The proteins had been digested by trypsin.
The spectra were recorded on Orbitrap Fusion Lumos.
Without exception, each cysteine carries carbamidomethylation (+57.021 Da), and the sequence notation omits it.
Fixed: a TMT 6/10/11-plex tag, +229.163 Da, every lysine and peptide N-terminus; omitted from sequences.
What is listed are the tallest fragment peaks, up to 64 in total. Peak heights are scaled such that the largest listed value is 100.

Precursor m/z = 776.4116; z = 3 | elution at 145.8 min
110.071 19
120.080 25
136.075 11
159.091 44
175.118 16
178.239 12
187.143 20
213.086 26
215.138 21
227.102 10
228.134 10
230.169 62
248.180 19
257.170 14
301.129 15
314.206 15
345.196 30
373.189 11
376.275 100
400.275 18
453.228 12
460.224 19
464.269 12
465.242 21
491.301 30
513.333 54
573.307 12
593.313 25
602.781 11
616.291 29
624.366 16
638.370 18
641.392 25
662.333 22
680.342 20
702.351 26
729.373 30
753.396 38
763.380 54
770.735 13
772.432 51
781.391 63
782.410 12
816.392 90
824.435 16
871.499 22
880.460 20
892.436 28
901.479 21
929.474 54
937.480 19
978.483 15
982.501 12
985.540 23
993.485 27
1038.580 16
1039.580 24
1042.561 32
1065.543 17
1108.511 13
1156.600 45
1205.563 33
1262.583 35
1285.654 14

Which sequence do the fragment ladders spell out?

Since the precursor at m/z 776.4116 has charge 3+, its neutral mass is 2326.213 Da.

We read the y series from the C-terminus, starting from water plus a proton (19.018):
y1 376.275: +357.257 = K(+229.16)
y2 513.333: +137.058 = H
y3 641.392: +128.059 = Q
y4 772.432: +131.040 = M
y5 871.499: +99.067 = V
y6 985.540: +114.041 = N
y8 1285.654: +300.114 = possibly H + Y, or N + W
Spacing between the final y ion and MH+: 1041.57 = a gap that this step does not resolve

b series, N-terminal end first, starting from the mass of a proton (1.007):
b1 345.196: +344.189 = possibly D, after taking off the terminal +229.16
b2 460.224: +115.028 = D
b3 573.307: +113.083 = L/I
b4 702.351: +129.044 = E
b5 816.392: +114.041 = N
b6 929.474: +113.082 = L/I
b7 1042.561: +113.087 = L/I
b8 1156.600: +114.039 = N

Given the precursor mass, the b ion at 1156.600 and the y ion at 985.540 break bonds that are 186.09 apart: W

Putting the steps together: {344.189}DLENLLNWNVMQHK. This is not a full sequence. Read L as L or I.

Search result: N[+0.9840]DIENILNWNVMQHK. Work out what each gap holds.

- [+229.1629]-N[+0.9840]: calculated 344.190, observed 344.189
Peptide mass: 2326.215 Da (calculated).

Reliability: 99%
Fragment assignments: 110.071 (imm. H) | 159.091 (imm. W) | 228.134 (int. NI) | 230.169 (intact tag) | 257.170 (y2^2) | 301.129 (int. NW) | 345.196 (b1) | 376.275 (y1) | 460.224 (b2) | 513.333 (y2) | 573.307 (b3) | 624.366 (y3-NH3) | 641.392 (y3) | 702.351 (b4) | 770.735 (prec-NH3^3) | 772.432 (y4) | 816.392 (b5) | 871.499 (y5) | 901.479 (a6) | 929.474 (b6) | 985.540 (y6) | 1042.561 (b7) | 1156.600 (b8) | 1285.654 (y8)